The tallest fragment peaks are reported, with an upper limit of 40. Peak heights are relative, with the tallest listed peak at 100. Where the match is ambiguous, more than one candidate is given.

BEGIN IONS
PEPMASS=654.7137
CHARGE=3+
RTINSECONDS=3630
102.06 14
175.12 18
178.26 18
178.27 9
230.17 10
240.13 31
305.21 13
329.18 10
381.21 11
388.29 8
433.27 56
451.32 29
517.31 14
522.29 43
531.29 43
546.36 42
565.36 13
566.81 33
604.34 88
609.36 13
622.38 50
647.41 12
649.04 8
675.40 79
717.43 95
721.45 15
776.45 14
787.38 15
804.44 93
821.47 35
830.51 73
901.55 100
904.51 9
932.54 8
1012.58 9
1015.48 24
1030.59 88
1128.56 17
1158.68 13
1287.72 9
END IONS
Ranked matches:
- QLEEK[TMTpro]EALISQLTR	0.99
Formula: C79[13C]7H149N21[15N]2O28 | Theoretical neutral mass: 1961.1118 Da | Precursor error: +3.8 ppm | Backbone bonds with an ion: 7 of 13 | Source protein: Myosin-6 (Myh6, Q02566) | Species: Mus musculus | Observed mass: 1961.119 Da
Ions assigned:
ion	m/z
y1	175.12
y4	517.31
y5	604.34
y6	717.43
y7	830.51
y8	901.55
y9	1030.59
b5	932.54
b6++	531.29
b7++	566.81
y9-H2O	1012.58
b6-H2O++	522.29
precursor-NH3+++	649.04
int ISQ	329.18
immonium E	102.06
cleaved tag	305.21

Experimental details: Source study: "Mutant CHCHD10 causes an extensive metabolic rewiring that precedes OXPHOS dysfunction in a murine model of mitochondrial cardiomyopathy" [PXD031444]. Taxonomy: Mus musculus. The sample: material: heart. The digest was prepared with trypsin. MS2 spectra: HCD, acquired on Orbitrap Fusion Lumos.